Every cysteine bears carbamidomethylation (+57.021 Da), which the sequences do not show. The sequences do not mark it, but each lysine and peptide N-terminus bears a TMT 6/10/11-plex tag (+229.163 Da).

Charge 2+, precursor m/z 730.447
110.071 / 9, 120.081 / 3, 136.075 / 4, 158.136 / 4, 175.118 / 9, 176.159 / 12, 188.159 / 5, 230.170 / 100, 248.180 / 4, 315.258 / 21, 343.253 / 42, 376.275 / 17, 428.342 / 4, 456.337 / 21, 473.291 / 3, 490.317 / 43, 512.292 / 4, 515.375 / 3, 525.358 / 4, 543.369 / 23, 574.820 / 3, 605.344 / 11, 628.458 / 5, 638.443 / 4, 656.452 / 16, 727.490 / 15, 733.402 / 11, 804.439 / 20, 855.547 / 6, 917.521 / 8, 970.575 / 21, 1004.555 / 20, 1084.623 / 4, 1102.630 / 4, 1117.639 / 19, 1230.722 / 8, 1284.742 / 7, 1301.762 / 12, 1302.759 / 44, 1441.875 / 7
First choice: LLSLAQDNK
How sure: 99%
Alternatives: none in contention
Mods: only the fixed ones; Theoretical neutral mass: 1458.8812 Da; Matched intensity: 76%; Precursor neutral mass: 1458.879 Da
Identified fragments:
| m/z | ion |
|---|---|
| 376.275 | y1+ |
| 490.317 | y2+ |
| 605.344 | y3+ |
| 733.402 | y4+ |
| 804.439 | y5+ |
| 917.521 | y6+ |
| 1004.555 | y7+ |
| 1117.639 | y8+ |
| 343.253 | b1+ |
| 456.337 | b2+ |
| 543.369 | b3+ |
| 656.452 | b4+ |
| 727.490 | b5+ |
| 855.547 | b6+ |
| 970.575 | b7+ |
| 1084.623 | b8+ |
| 473.291 | y2-NH3+ |
| 525.358 | b3-H2O+ |
| 638.443 | b4-H2O+ |
| 315.258 | a1+ |
| 428.342 | a2+ |
| 515.375 | a3+ |
| 628.458 | a4+ |
| 230.170 | tag ion |

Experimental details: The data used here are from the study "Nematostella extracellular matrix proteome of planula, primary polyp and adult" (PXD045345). The material is from Nematostella vectensis. Conditions of this sample: material: decellularized mesoglea (extracellular matrix). Digestion of the proteins employed trypsin. The data come from Q Exactive.